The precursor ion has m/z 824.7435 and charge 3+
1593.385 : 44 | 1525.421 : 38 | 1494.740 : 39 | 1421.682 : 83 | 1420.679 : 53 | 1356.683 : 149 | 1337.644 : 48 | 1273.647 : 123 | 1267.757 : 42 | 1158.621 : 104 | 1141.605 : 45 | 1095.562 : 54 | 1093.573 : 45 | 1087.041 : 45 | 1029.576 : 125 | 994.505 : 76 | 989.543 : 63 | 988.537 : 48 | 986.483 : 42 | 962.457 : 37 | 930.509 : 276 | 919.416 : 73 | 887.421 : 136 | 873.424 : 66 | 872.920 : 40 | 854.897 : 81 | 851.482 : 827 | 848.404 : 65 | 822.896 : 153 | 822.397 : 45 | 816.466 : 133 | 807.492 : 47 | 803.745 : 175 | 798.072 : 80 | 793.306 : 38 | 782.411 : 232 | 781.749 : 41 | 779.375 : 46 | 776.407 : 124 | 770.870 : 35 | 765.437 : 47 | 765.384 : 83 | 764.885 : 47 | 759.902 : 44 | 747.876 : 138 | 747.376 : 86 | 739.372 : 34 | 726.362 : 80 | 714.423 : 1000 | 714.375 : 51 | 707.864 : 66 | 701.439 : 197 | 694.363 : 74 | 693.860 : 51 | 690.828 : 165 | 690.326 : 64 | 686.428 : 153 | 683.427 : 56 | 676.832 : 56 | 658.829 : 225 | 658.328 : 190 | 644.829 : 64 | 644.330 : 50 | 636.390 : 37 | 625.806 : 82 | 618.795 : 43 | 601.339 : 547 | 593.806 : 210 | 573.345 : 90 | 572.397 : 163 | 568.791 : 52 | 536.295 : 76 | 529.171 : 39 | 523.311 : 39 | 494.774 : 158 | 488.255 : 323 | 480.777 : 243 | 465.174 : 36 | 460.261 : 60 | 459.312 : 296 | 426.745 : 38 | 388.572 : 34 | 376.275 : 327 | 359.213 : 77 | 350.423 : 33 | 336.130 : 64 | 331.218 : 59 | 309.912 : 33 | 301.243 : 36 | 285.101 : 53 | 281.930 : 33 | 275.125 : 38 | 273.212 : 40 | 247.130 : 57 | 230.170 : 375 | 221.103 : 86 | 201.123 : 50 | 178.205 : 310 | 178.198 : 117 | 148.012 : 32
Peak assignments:
mz,ion
230.17,cleaved tag
331.22,a1
359.21,b1
376.28,y1
459.31,y2-CH4SO
460.26,a2
488.26,b2
494.77,b6(2+)
523.31,y2
529.17,HM[Oxidation]DE internal
572.40,y3-CH4SO
573.35,a3
601.34,b3
625.81,b8(2+)
636.39,y3
686.43,a4
690.33,b9(2+)
701.44,y4-CH4SO
714.42,b4
765.44,y4
816.47,y5-CH4SO
851.48,b5
930.51,y6-CH4SO
988.54,b6
994.51,y6
1029.58,y7-CH4SO
1093.57,y7
1158.62,y8-CH4SO
1273.65,y9-CH4SO
1337.64,y9
1420.68,y10-CH4SO
1421.68,y10-CH4SO 13C
Best candidate: [TMT6plex]-EELIHHM[Oxidation]DEVNDELM[Oxidation]K[TMT6plex] (99%)
Modifications: a TMT 6/10/11-plex tag on the N-terminus, oxidation on M7, oxidation on M15 and a TMT 6/10/11-plex tag on K16 | Elemental formula: C99[13C]8H172N24[15N]2O36S2 | Calculated monoisotopic mass: 2471.2078 Da | Taxon: Mus musculus | Residues whose order the peaks leave open: N11-D12

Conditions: The sample was sourced from Mus musculus. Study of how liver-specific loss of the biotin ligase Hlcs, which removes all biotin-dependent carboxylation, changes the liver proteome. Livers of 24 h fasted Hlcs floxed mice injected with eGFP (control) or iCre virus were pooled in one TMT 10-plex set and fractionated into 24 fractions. Proteolysis was carried out with trypsin. Tandem mass spectra were obtained on Orbitrap Fusion Lumos by means of HCD fragmentation.